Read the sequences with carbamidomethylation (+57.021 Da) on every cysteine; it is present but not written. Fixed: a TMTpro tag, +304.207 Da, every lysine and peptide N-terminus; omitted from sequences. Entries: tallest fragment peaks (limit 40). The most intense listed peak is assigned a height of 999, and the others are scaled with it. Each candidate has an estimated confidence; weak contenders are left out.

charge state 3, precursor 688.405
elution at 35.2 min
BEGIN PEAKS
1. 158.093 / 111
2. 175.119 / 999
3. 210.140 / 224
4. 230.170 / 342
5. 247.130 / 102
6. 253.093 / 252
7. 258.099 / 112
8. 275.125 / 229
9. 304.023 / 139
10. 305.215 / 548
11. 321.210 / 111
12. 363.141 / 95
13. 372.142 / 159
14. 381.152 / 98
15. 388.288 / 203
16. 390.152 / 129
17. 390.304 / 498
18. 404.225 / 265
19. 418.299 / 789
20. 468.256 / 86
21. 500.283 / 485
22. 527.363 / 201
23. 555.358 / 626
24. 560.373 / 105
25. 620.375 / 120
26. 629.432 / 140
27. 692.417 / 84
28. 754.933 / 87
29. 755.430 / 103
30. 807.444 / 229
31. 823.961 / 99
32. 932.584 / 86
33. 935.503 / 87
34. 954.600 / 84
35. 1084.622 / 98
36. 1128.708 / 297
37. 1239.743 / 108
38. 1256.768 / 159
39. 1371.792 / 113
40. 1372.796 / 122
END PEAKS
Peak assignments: {"y1": 175.119, "y4": 500.283, "y5": 932.584, "y7": 1128.708, "y8": 1256.768, "y9": 1371.792, "y10++": 754.933, "b1": 418.299, "b2": 555.358, "b3": 692.417, "b4": 807.444, "b4++": 404.225, "b5": 935.503, "b5++": 468.256, "y1-NH3": 158.093, "y8-NH3": 1239.743, "y8-NH3++": 620.375, "a1": 390.304, "a2": 527.363, "int. HH-CO": 247.130, "int. HD": 253.093, "int. HH": 275.125, "int. HDQ": 381.152, "int. HHD": 390.152, "int. PVK": 629.432, "int. PVKPLD": 954.600, "cleaved tag": 305.215, "y10++ iso1": 755.430, "y9 iso1": 1372.796}
First choice: IHHDQPVKPLDR (confidence 0.99)
Elemental formula: C80[13C]14H153N23[15N]4O24; Matched intensity: 81%; Bond coverage: 8 of 11; Measured neutral mass: 2062.193 Da; Order not fixed by the main ion series: P6-V7, P9-D11

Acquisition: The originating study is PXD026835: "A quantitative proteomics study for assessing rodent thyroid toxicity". Sample origin: Rattus norvegicus. Sample conditions: strain: Wistar (RjHan:WI), male; material: liver; fraction: 1. The peptides come from proteins digested with trypsin. Instrument: Q Exactive HF (fragmentation by HCD).